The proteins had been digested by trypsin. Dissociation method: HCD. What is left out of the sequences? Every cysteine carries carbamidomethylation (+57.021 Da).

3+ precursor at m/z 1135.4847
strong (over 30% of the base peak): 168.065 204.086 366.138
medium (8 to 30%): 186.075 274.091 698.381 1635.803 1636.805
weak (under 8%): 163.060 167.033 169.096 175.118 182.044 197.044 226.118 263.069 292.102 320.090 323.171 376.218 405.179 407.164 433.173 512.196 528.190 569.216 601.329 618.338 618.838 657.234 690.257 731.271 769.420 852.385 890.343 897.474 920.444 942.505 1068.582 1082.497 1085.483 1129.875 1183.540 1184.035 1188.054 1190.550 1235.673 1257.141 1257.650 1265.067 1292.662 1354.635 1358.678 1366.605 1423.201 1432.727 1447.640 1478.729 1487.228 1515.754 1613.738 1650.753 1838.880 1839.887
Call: unidentified
Observed mass: 3403.432 Da